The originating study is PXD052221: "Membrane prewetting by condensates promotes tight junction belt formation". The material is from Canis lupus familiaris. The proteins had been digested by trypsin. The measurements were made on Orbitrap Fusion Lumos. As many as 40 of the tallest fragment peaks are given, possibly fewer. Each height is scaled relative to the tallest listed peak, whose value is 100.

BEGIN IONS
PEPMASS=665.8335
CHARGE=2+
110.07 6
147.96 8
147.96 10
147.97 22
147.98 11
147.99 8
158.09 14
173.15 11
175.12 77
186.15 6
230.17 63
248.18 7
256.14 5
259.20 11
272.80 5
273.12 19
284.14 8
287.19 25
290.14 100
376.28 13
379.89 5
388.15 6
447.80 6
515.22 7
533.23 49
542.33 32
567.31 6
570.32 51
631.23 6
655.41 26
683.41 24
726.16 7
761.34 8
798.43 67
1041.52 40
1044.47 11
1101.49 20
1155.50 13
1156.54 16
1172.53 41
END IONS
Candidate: [+229.1629]-GPWLDQDDR
Chance of being right: 0.99
Mods: a TMT 6/10/11-plex tag on the N-terminus
Calculated monoisotopic mass: 1329.6516 Da
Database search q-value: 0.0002
Peak labels: 175.12: y1 +R, 290.14: y2 +D, 533.23: y4 +QD, 761.34: y6 +LD, 1044.47: y8 +PW, 287.19: b1 +[+229.1629]-G, 570.32: b3 +PW, 683.41: b4 +L, 798.43: b5 +D, 1041.52: b7 +QD, 1156.54: b8 +D, 158.09: y1-NH3, 273.12: y2-NH3, 388.15: y3-NH3, 515.22: y4-H2O, 631.23: y5-NH3, 259.20: a1, 542.33: a3, 655.41: a4, 256.14: int PW-CO, 284.14: int PW, 230.17: whole tag